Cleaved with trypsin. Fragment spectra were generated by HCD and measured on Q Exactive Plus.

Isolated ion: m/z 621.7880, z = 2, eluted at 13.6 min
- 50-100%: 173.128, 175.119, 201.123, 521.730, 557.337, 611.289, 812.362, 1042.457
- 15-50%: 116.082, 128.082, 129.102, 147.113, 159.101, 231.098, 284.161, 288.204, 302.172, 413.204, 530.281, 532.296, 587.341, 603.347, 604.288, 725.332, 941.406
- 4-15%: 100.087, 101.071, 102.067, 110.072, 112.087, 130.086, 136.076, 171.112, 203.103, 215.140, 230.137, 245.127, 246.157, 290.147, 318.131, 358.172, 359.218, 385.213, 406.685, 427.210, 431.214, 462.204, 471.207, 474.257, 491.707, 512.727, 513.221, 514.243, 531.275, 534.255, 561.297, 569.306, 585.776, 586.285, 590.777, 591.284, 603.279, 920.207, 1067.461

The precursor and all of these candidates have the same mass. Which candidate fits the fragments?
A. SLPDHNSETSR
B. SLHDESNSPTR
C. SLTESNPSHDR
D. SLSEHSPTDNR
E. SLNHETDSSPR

C; SLTESNPSHDR. Matched b and y ions by option: 5 for A, 4 for B, 15 for C, 4 for D and 4 for E.

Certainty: secure
Peak annotations: y1 +R at 175.119 | y2 +D at 290.147 | y3 +H at 427.210 | y4 +S at 514.243 | y5 +P at 611.289 | y6 +N at 725.332 | y7 +S at 812.362 | y7 2+ at 406.685 | y8 +E at 941.406 | y8 2+ at 471.207 | y9 +T at 1042.457 | y9 2+ at 521.730 | b2 +SL at 201.123 | b3 +T at 302.172 | b4 +E at 431.214 | y8-H2O 2+ at 462.204 | y9-H2O 2+ at 512.727 | y9-NH3 2+ at 513.221 | b3-H2O at 284.161 | b4-H2O at 413.204 | a2 at 173.128 | int. TE-CO at 203.103 | int. LT at 215.140 | int. TE at 231.098 | int. TES at 318.131 | H immonium at 110.072 | R-NH3 immonium at 112.087